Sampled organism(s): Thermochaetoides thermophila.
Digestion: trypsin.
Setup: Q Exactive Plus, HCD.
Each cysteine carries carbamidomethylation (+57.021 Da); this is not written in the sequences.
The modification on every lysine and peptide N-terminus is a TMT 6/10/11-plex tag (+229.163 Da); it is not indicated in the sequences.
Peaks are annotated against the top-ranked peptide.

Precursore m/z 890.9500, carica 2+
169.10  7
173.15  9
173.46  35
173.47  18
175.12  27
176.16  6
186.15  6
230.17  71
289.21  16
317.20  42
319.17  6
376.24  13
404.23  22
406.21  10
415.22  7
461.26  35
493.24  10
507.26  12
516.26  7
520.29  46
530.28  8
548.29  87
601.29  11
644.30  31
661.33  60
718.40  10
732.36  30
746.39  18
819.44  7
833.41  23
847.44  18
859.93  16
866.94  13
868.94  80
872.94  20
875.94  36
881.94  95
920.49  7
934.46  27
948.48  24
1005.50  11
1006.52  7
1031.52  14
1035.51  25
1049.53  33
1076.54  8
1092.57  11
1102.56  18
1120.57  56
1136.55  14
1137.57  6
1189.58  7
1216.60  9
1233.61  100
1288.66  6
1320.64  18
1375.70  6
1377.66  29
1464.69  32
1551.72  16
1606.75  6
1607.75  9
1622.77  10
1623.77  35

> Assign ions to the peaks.
y13 1233.61
parent-H2O 2+ 881.94
b4 548.29
cleaved tag 230.17
y7 661.33
b10 1120.57
a4 520.29
b1 317.20
b3 461.26
b9 1049.53
y16 1464.69
y7-NH3 644.30
y8 732.36
y15 1377.66
y1 175.12
y10 934.46
y11 1035.51
b8 948.48
y9 833.41
b2 404.23
b6 746.39
b7 847.44
b10-H2O 1102.56
y14 1320.64
a1 289.21
b9-H2O 1031.52
y12 1136.55
a2 376.24
a10 1092.57
y5 493.24
y4 406.21
a6 718.40
b4-H2O 530.28
a7 819.44
a8 920.49
int AP 169.10
b13 1375.70
y3 319.17
b12 1288.66

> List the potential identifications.
SSGSPTTTTAPASSGSR
Match probability: 0.99

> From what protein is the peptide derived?
SH3 domain-containing protein (CTHT_0070760, G0SFG8, Chaetomium thermophilum), residues 441 to 457.